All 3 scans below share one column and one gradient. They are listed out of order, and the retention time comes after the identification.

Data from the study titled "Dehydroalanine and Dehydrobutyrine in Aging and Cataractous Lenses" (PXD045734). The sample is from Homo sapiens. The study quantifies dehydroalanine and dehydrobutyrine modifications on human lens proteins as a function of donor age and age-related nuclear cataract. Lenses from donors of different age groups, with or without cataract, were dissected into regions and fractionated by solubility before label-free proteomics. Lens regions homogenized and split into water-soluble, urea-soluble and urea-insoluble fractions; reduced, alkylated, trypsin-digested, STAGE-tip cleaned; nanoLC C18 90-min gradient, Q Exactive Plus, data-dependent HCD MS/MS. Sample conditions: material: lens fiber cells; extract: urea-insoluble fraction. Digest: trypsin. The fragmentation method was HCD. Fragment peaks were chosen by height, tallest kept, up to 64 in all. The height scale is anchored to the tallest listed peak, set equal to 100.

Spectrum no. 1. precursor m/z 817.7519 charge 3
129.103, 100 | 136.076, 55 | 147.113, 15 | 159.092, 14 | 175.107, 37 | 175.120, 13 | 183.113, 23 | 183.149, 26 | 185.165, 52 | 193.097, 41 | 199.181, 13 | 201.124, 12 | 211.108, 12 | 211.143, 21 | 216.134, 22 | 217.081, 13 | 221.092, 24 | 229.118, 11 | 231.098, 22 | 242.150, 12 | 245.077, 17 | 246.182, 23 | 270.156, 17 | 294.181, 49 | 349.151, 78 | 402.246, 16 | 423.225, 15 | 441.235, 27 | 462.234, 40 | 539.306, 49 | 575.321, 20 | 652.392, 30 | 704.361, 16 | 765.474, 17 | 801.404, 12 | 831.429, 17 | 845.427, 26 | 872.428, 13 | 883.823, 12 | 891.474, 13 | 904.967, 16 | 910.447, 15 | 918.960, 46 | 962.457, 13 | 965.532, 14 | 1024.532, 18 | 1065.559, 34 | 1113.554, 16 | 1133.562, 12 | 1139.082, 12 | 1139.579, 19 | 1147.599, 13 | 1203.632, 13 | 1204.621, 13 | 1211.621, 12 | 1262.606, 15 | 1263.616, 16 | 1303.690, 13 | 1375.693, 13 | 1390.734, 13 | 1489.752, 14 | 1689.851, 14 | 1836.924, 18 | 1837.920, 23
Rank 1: GYQLLEEEKIVSHYFPLTEVG, almost certain
Fragment matches:
mz,ion
175.107,y2
221.092,b2
349.151,b3
462.234,b4
575.321,b5
704.361,b6
962.457,b8
1203.632,b10
1689.851,b14
845.427,b14++
1836.924,b15
918.960,b15++
1139.082,b19++
801.404,y14-NH3++
910.447,b15-NH3++
1065.559,b18-H2O++
193.097,a2
441.235,PLTE internal
136.076,Imm-Y
1139.579,b19++ iso1
1837.920,b15 iso1
Eluted at 49.3 min

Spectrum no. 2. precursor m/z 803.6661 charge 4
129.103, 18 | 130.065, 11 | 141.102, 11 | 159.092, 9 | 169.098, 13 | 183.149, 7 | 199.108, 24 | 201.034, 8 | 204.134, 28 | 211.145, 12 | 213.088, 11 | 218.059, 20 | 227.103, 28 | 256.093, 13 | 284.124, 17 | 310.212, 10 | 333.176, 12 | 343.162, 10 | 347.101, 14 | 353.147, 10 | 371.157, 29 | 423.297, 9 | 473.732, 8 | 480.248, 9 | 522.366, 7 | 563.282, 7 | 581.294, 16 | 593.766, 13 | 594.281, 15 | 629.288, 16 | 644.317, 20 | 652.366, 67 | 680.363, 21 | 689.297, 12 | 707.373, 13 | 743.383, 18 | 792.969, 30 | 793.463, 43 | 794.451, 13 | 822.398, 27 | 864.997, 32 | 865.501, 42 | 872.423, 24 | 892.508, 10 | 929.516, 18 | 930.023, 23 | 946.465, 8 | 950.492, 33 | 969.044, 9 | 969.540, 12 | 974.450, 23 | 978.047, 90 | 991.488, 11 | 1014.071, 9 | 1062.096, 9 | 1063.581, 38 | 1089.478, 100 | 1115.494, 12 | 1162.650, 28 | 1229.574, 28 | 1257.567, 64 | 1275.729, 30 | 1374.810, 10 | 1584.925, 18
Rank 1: GC[+57.0215]EVSRWVDPAPEGSPLVLVLKDLNFQ[+0.9840]GK, almost certain
Fragment matches:
mz,ion
204.134,y2
333.176,y3
480.248,y4
594.281,y5
707.373,y6
822.398,y7
950.492,y8
1063.581,y9
1162.650,y10
1275.729,y11
1374.810,y12
1584.925,y14
792.969,y14++
864.997,y16++
929.516,y17++
978.047,y18++
652.366,y18+++
1062.096,y20++
218.059,b2
347.101,b3
689.297,b6
974.450,b8
1089.478,b9
593.766,b10++
1257.567,b11
629.288,b11++
129.103,y1-H2O
969.044,y18-H2O++
969.540,y18-NH3++
1229.574,a11
141.102,PA-CO internal
169.098,PA internal
183.149,PL-CO internal
199.108,PE-CO internal
211.145,PL internal
213.088,DP internal
227.103,PE internal
284.124,DPA internal
310.212,PLV internal
343.162,DLN internal
371.157,PEGS internal
423.297,PLVL internal
522.366,PLVLV internal
581.294,PEGSPL internal
159.092,Imm-W
865.501,y16++ iso1
930.023,y17++ iso1
Eluted at 52.3 min

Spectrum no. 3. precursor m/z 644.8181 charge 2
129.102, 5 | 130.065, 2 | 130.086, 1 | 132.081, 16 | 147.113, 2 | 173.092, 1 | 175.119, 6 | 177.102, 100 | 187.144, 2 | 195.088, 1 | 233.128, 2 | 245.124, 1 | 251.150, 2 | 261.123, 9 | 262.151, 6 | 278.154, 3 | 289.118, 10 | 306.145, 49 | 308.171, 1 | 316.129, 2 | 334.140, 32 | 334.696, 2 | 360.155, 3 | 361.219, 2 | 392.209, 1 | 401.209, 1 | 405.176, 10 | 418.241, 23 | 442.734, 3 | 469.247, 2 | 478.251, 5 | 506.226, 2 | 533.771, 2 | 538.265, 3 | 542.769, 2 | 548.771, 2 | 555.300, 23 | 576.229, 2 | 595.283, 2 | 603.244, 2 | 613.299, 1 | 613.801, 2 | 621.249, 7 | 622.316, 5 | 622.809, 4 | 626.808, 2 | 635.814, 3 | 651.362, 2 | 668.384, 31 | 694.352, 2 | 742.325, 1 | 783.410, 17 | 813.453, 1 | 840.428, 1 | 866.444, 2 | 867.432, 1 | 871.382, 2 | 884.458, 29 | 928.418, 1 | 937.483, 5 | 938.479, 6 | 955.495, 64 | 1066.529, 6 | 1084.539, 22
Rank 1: [+57.0215]-FEATDLHGVSR, highly likely
Fragment matches:
mz,ion
175.119,y1
262.151,y2
361.219,y3
418.241,y4
555.300,y5
278.154,y5++
668.384,y6
334.696,y6++
783.410,y7
392.209,y7++
884.458,y8
442.734,y8++
955.495,y9
478.251,y9++
1084.539,y10
542.769,y10++
334.140,b2
405.176,b3
506.226,b4
621.249,b5
928.418,b8
245.124,y2-NH3
651.362,y6-NH3
866.444,y8-H2O
867.432,y8-NH3
937.483,y9-H2O
469.247,y9-H2O++
1066.529,y10-H2O
533.771,y10-H2O++
316.129,b2-H2O
603.244,b5-H2O
177.102,a1
306.145,a2
635.814,p-H2O++
173.092,AT internal
195.088,HG internal
251.150,LH internal
308.171,LHG internal
Eluted at 25.4 min